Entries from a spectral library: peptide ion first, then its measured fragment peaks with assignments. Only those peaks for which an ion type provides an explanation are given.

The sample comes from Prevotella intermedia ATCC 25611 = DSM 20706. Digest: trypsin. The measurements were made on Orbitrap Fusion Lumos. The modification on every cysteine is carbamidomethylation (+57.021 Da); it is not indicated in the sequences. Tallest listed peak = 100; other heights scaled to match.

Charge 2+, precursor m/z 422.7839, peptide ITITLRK
(74.060) 1 imm T / (84.080) 1 imm K-17 / (86.096) 100 imm L/I / (129.102) 2 y1-18 / (130.086) 1 y1-17 / (147.113) 2 y1 / (187.144) 64 a2 / (197.128) 10 b2-18 / (215.139) 31 b2 / (259.176) 2 y4(2+)
(286.187) 3 y2-17 / (298.176) 1 int TIT-18 / (303.214) 3 y2 / (306.713) 1 y5-18(2+) / (310.212) 3 b3-18 / (315.718) 7 y5(2+) / (316.187) 1 int TIT / (357.237) 4 y6-18(2+) / (366.242) 12 y6(2+) / (371.238) 3 int TLR
(399.272) 2 y3-17 / (411.260) 1 b4-18 / (413.779) 1 precursor-18(2+) / (416.298) 10 y3 / (484.324) 4 int ITLR / (499.335) 2 y4-18 / (500.319) 4 y4-17 / (517.345) 66 y4 / (612.419) 2 y5-18 / (613.404) 4 y5-17
(630.429) 80 y5 / (713.466) 4 y6-18 / (714.456) 4 y6-17 / (731.477) 70 y6
Confidence: 99%

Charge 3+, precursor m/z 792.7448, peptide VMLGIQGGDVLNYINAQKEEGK
(129.102) 16 y1-18 / (136.076) 18 imm Y / (143.118) 16 int LG-28 / (171.112) 14 int LG / (186.087) 8 int QG / (187.107) 8 y2-17 / (203.121) 86 a2 / (204.134) 24 y2 / (217.137) 13 int ML-28 / (231.116) 100 b2
(242.150) 10 int IQ / (245.132) 11 int ML / (284.197) 13 int LGI / (299.173) 11 int GIQ / (302.153) 21 int MLG / (314.147) 9 int NAQ / (315.166) 10 y3-18 / (329.146) 13 int GGDV / (333.177) 15 y3 / (401.222) 32 b4
(412.256) 11 int LGIQ / (415.237) 11 int MLGI / (442.231) 8 int DVLN / (462.221) 23 y4 / (590.313) 21 y5 / (647.324) 13 y11(2+) / (703.868) 31 y12(2+) / (718.370) 15 y6 / (753.400) 36 y13(2+) / (789.409) 26 y7
(810.915) 13 y14(2+) / (811.413) 15 y14(2+)+i / (839.425) 19 y15(2+) / (859.420) 10 y16-17(2+) / (867.938) 63 y16(2+) / (886.429) 11 y8-17 / (903.453) 75 y8 / (922.961) 18 y17-18(2+) / (923.455) 67 y17-17(2+) / (931.966) 26 y17(2+)
(999.506) 10 y9-17 / (1008.513) 8 y19-17(2+) / (1016.540) 53 y9 / (1017.020) 30 y19(2+) / (1017.525) 64 y19(2+)+i / (1073.556) 8 y20(2+) / (1074.055) 15 y20(2+)+i / (1179.599) 40 y10 / (1276.616) 20 y11-17 / (1293.639) 49 y11
(1389.693) 15 y12-17 / (1406.725) 47 y12 / (1505.794) 16 y13 / (1506.792) 16 y13+i / (1734.865) 19 y16
Confidence: 99%

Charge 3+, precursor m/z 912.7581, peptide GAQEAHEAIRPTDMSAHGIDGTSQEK
(110.071) 32 imm H / (129.065) 24 b2 / (129.102) 20 y1-18 / (130.086) 14 y1-17 / (147.112) 22 y1 / (257.124) 39 b3 / (258.108) 31 int QE / (258.144) 27 y2-18 / (276.155) 21 y2 / (329.145) 15 int AQE
(358.171) 11 a4 / (386.167) 21 b4 / (386.204) 14 y3-18 / (387.188) 11 y3-17 / (404.213) 11 y3 / (457.203) 19 b5 / (491.245) 31 y4 / (532.268) 13 b10(2+) / (536.257) 40 y10(2+) / (566.268) 25 a6
(594.263) 32 b6 / (649.314) 100 y6 / (680.810) 17 y13(2+) / (688.831) 38 b13(2+) / (723.304) 23 b7 / (764.340) 48 y7 / (794.341) 14 b8 / (824.382) 13 b16-18(2+) / (837.376) 10 y16(2+) / (877.428) 17 y8
(906.755) 31 precursor-18(3+) / (907.088) 69 precursor-17(3+) / (915.428) 13 y17(2+) / (916.427) 27 y9-18 / (930.425) 41 b18(2+) / (934.446) 77 y9 / (986.964) 14 b19(2+) / (987.465) 24 b19(2+)+i / (998.963) 16 y19-17(2+) / (1007.482) 38 y19(2+)
(1044.478) 64 b20(2+) / (1063.010) 11 y20-18(2+) / (1071.504) 32 y10 / (1072.004) 47 y20(2+) / (1072.504) 76 y20(2+)+i / (1115.009) 21 b22-17(2+) / (1123.521) 16 b22(2+) / (1131.529) 10 y21-18(2+) / (1132.030) 24 y21-17(2+) / (1140.534) 71 y21(2+)
(1158.526) 18 b23-17(2+) / (1176.048) 40 y22(2+) / (1176.552) 74 y22(2+)+i / (1222.556) 18 b24-17(2+) / (1231.046) 13 b24(2+) / (1231.561) 21 y23-18(2+) / (1240.573) 34 y23(2+) / (1295.577) 14 b25(2+) / (1296.083) 30 y24-17(2+) / (1304.601) 15 y24(2+)
(1360.608) 25 y13 / (1376.645) 23 b13 / (1594.734) 10 b15 / (1637.767) 13 a16 / (1665.756) 27 b16
Confidence: 99%